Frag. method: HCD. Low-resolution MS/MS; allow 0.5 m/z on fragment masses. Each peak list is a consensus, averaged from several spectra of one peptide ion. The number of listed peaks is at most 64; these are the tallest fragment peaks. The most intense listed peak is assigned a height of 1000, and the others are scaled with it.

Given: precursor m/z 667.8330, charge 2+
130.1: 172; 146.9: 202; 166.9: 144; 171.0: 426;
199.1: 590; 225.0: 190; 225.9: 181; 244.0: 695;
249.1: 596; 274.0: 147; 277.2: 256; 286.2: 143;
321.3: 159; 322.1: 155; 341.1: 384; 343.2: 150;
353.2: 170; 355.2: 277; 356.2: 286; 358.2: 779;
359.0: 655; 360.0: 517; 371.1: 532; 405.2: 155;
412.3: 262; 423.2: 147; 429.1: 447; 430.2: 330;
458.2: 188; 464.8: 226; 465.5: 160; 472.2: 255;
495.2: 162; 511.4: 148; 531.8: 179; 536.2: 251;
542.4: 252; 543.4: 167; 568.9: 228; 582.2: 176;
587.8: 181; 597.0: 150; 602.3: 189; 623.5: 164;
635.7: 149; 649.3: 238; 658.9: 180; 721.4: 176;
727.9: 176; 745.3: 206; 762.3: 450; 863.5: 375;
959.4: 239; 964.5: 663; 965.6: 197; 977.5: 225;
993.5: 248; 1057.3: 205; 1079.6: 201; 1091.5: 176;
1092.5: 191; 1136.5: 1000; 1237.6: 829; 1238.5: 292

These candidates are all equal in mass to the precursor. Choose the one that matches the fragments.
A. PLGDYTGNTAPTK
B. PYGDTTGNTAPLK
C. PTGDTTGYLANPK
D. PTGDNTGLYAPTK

Answer: C
b and y ions matched: 2 for A, 4 for B, 18 for C and 8 for D.

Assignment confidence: 99%
Assignments: y1+ at 146.9; y2+ at 244.0; y3+ at 358.2; y4+ at 429.1; y5+ at 542.4; y7+ at 762.3; y8+ at 863.5; y9+ at 964.5; y10+ at 1079.6; y11+ at 1136.5; y11++ at 568.9; y12+ at 1237.6; b2+ at 199.1; b4+ at 371.1; b5+ at 472.2; b10+ at 977.5; b11+ at 1091.5; y1-NH3+ at 130.1; b10-H2O+ at 959.4; a2+ at 171.0; a4+ at 343.2; y6++ or b4-H2O+ at 353.2; precursor-H2O++ at 658.9; y9+ iso1 at 965.6; y12+ iso1 at 1238.5